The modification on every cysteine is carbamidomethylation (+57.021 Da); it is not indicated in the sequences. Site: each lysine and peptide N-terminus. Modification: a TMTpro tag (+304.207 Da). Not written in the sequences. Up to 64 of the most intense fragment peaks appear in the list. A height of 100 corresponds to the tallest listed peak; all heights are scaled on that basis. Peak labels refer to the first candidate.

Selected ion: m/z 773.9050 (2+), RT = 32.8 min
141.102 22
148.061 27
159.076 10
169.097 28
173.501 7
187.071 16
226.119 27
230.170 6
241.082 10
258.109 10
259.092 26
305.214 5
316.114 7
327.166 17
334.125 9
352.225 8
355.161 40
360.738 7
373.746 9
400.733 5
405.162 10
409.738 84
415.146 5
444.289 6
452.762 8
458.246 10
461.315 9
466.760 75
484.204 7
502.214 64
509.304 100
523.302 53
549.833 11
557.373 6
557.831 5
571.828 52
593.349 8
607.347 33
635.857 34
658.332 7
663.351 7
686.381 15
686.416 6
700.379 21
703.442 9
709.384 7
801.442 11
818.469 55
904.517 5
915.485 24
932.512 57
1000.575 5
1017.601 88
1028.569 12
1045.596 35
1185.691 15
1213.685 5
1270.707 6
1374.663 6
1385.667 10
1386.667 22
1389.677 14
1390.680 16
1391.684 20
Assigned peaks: 148.061 (y1 +E), 334.125 (y3 +GE), 405.162 (y4 +A), 502.214 (y5 +P), 461.315 (b1 +R), 703.442 (b3 +IE), 818.469 (b4 +D), 932.512 (b5 +N), 466.760 (b5++), 1045.596 (b6 +L), 523.302 (b6++), 571.828 (b7++ +P), 1213.685 (b8 +A), 607.347 (b8++), 1270.707 (b9 +G), 635.857 (b9++), 700.379 (b10++ +E), 259.092 (y2-H2O), 316.114 (y3-H2O), 484.204 (y5-H2O), 557.373 (b2-NH3), 686.416 (b3-NH3), 801.442 (b4-NH3), 915.485 (b5-NH3), 458.246 (b5-NH3++), 1028.569 (b6-NH3), 904.517 (a5), 1017.601 (a6), 1185.691 (a8), 141.102 (int. PA-CO), 159.076 (int. GE-CO), 169.097 (int. PA), 187.071 (int. GE), 226.119 (int. PAG), 258.109 (int. AGE), 355.161 (int. PAGE), 305.214 (tag ion)
ID: RIEDNLPAGEE (near certain)
Modified residues: only the fixed ones; Formula: C59[13C]7H108N16[15N]2O24; Calculated monoisotopic mass: 1545.7959 Da; Precursor mass error: -0.3 ppm; Matched intensity: 68%; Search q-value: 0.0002; Taxon: Rattus norvegicus; Precursor neutral mass: 1545.795 Da

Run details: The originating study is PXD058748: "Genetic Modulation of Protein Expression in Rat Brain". The sample was taken from Rattus norvegicus. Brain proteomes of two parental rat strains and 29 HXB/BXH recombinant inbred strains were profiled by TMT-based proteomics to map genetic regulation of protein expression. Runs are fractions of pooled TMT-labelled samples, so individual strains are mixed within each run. Sample conditions: material: whole brain. The protease used was trypsin. MS/MS on Orbitrap Fusion, fragmentation by HCD.